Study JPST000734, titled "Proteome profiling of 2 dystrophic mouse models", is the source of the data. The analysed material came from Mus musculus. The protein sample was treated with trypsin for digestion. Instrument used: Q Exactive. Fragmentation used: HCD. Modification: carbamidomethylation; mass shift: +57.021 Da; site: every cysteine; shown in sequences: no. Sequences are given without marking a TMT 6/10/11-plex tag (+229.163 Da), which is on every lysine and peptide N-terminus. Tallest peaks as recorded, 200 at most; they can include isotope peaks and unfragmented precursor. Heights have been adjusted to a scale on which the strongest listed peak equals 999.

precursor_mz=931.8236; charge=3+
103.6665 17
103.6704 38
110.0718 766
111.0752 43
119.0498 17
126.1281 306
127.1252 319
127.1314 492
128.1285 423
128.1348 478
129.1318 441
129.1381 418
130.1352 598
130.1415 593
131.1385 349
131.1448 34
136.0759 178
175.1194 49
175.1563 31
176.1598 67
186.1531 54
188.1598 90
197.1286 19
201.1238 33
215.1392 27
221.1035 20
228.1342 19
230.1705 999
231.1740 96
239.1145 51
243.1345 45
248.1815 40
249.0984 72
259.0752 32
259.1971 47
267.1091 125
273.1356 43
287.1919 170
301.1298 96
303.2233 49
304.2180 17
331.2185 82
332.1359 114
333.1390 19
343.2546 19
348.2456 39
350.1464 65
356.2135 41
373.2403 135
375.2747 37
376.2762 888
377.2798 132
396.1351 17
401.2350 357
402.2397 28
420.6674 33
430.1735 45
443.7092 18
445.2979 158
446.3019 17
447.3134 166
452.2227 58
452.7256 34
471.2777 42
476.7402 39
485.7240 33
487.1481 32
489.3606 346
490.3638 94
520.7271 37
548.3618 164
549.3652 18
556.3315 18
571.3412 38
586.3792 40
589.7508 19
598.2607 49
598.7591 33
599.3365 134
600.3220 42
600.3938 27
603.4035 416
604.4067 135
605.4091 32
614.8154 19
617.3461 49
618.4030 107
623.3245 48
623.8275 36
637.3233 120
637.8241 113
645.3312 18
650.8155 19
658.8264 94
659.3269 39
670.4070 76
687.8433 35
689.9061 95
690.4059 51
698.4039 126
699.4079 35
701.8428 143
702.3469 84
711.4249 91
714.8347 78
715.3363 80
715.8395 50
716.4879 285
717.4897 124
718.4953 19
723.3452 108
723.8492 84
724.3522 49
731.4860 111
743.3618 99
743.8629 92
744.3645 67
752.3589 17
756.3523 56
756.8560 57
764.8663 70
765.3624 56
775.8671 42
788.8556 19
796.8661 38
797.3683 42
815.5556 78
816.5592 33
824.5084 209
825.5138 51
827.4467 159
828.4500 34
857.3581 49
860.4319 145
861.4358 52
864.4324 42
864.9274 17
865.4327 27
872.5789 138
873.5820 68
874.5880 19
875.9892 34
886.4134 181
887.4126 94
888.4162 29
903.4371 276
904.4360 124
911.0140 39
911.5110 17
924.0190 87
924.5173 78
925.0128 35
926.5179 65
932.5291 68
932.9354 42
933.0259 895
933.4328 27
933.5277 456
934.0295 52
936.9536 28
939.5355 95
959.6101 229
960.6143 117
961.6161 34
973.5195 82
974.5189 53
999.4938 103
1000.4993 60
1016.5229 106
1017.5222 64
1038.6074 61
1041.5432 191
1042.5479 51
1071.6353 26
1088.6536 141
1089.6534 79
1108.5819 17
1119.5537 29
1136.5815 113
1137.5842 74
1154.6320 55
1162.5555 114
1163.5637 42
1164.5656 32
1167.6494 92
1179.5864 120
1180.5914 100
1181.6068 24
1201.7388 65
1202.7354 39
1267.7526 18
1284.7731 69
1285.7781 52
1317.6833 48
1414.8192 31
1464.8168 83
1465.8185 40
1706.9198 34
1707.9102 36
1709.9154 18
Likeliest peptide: TR[+0.9840]EGNDLYHEM[+15.9949]IESGVINLK
Confidence: possible, 55%
Other contenders: TREGN[+0.9840]DLYHEM[+15.9949]IESGVINLK [unlikely, 25%]
Too few site-determining ions to place the modification firmly.
Observed mass: 2792.449 Da
Peak identities (top candidate):
- immonium H, 110.0718
- immonium H isotope, 111.0752
- tag reporter, 126.1281
- tag reporter, 127.1252
- tag reporter, 127.1314
- tag reporter, 128.1285
- tag reporter, 128.1348
- tag reporter, 129.1318
- tag reporter, 129.1381
- tag reporter, 130.1352
- tag reporter, 130.1415
- tag reporter, 131.1385
- tag reporter, 131.1448
- immonium Y, 136.0759
- internal IE-CO, 215.1392
- internal IN, 228.1342
- whole tag, 230.1705
- whole tag isotope, 231.1740
- internal HE-CO, 239.1145
- internal IE, 243.1345
- internal HE-H2O, 249.0984
- internal HE, 267.1091
- internal YH-CO, 273.1356
- internal YH, 301.1298
- a1, 303.2233
- b1, 331.2185
- y1, 376.2762
- y1 isotope, 377.2798
- internal YHE, 430.1735
- b6-NH3²⁺, 443.7092
- b6²⁺, 452.2227
- b6²⁺ isotope, 452.7256
- b2-NH3, 471.2777
- y2, 489.3606
- y2 isotope, 490.3638
- y3-NH3, 586.3792
- b3-H2O, 599.3365
- b3-NH3, 600.3220
- y3, 603.4035
- y3 isotope, 604.4067
- y3 2nd isotope, 605.4091
- b3, 617.3461
- b9²⁺, 658.8264
- b9²⁺ isotope, 659.3269
- b10-NH3²⁺, 714.8347
- b10-NH3²⁺ isotope, 715.3363
- b10-NH3²⁺ 2nd isotope, 715.8395
- y4, 716.4879
- y4 isotope, 717.4897
- y4 2nd isotope, 718.4953
- b10²⁺, 723.3452
- b10²⁺ isotope, 723.8492
- b10²⁺ 2nd isotope, 724.3522
- b11²⁺, 796.8661
- b11²⁺ isotope, 797.3683
- y5, 815.5556
- y5 isotope, 816.5592
- y6, 872.5789
- y6 isotope, 873.5820
- y6 2nd isotope, 874.5880
- b6-NH3, 886.4134
- b6-NH3 isotope, 887.4126
- b6-NH3 2nd isotope, 888.4162
- b6, 903.4371
- b6 isotope, 904.4360
- y7, 959.6101
- y7 isotope, 960.6143
- y7 2nd isotope, 961.6161
- b7-NH3, 999.4938
- b7-NH3 isotope, 1000.4993
- b7, 1016.5229
- b7 isotope, 1017.5222
- y8-NH3, 1071.6353
- y8, 1088.6536
- y8 isotope, 1089.6534
- b8-NH3, 1162.5555
- b8-NH3 isotope, 1163.5637
- b8-NH3 2nd isotope, 1164.5656
- b8, 1179.5864
- b8 isotope, 1180.5914
- y9, 1201.7388
- y9 isotope, 1202.7354
- y10-CH4SO, 1284.7731
- y10-CH4SO isotope, 1285.7781